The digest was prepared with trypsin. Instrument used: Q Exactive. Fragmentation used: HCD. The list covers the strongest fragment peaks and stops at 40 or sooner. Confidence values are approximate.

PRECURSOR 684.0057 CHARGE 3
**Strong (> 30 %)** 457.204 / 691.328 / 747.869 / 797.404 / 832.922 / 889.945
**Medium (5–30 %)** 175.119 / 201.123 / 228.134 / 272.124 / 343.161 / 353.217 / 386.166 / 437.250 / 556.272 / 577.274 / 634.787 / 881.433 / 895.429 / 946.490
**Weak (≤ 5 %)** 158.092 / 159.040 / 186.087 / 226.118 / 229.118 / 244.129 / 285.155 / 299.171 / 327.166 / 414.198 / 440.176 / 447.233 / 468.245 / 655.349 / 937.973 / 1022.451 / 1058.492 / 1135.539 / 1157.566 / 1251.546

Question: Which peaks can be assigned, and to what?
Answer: y1 +R 175.12; y3 +VY 437.25; y7++ 447.23; y9++ +ME 577.27; y10++ +D 634.79; y11++ +I 691.33; y12++ +L 747.87; y13++ +V 797.40; y14++ +A 832.92; y15++ +N 889.95; y16++ +I 946.49; b1 +[Carbamyl]-D 159.04; b2 +I 272.12; b3 +N 386.17; b4 +A 457.20; b5 +V 556.27; y1-NH3 158.09; y9-H2O 1135.54; y10-NH3 1251.55; y15-NH3++ 881.43; y16-NH3++ 937.97; b4-NH3 440.18; a2 244.13; NA internal 186.09; ID-CO internal 201.12; IN internal 228.13; ID internal 229.12; NAV internal 285.16; INA internal 299.17

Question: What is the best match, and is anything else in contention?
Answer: [Carbamyl]-DINAVLIDMERQGDVYR
P(correct): 85%
Close rivals: none of these (15%)

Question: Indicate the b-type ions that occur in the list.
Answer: b1, b2, b3, b4 and b5.

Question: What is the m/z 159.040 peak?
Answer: m/z 159.040 is due to b1, that is, the first residue (D), charge 1+.